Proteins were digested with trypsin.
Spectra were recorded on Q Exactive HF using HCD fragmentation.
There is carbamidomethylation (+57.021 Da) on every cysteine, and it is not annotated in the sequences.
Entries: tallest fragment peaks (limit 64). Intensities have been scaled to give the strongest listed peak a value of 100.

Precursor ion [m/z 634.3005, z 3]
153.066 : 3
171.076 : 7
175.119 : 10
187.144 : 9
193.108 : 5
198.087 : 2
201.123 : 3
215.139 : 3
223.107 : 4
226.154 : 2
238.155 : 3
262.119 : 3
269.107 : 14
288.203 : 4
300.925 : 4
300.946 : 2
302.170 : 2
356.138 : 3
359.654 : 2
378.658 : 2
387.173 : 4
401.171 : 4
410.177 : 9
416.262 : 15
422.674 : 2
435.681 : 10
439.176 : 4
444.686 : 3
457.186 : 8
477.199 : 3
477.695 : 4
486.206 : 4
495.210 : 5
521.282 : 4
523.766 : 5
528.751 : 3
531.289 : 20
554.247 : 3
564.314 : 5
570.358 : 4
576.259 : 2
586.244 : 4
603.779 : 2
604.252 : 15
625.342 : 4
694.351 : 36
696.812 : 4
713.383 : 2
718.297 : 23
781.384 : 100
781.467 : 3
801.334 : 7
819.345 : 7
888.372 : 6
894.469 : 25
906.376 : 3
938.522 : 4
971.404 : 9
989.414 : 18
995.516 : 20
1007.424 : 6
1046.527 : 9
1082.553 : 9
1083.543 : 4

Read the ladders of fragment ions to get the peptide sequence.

The precursor at m/z 634.3005 with charge 3+ has a neutral mass of 1899.880 Da.

y series, reading in from the C-terminus, initial value water plus a proton (19.018):
y1 175.119: +156.101 = R
y2 288.203: +113.084 = L/I
y3 416.262: +128.059 = Q
y4 531.289: +115.027 = D
y5 694.351: +163.062 = Y
y6 781.384: +87.033 = S
y7 894.469: +113.085 = L/I
y8 995.516: +101.047 = T
y9 1082.553: +87.037 = S
MH+ exceeds the last y ion by 818.33, corresponding to residues not identified by this step

b series, N-terminal residue first, counted from a proton (1.007):
b2 269.107: +268.100 = possibly H + M (order not shown)
b3 356.138: +87.031 = S
b4 457.186: +101.048 = T
b5 604.252: +147.066 = F
b6 718.297: +114.045 = N
b7 819.345: +101.048 = T
b8 906.376: +87.031 = S
b9 1007.424: +101.048 = T

These steps get as far as {268.100}STFNTSTLSYDQLR, leaving the gaps open. Leu and Ile weigh the same, so both are written L.

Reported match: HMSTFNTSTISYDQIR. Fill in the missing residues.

268.100: HM, 268.099 by calculation
The whole peptide comes to 1899.879 Da, against 1899.880 measured.

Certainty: 99%
Annotated peaks:
781.384: y6
694.351: y5
894.469: y7
718.297: b6
995.516: y8
531.289: y4
989.414: b9-H2O
416.262: y3
604.252: b5
269.107: b2
175.119: y1
410.177: b7++
187.144: int(TI-CO)
1082.553: y9
457.186: b4
801.334: b7-H2O
819.345: b7
888.372: b8-H2O
1007.424: b9
495.210: b9-H2O++
586.244: b5-H2O
401.171: b7-H2O++
439.176: b4-H2O
288.203: y2
356.138: b3
906.376: b8
215.139: int(TI)
201.123: int(IS)
262.119: int(FN)
444.686: b8-H2O++
576.259: a5
359.654: b6++
302.170: int(STI)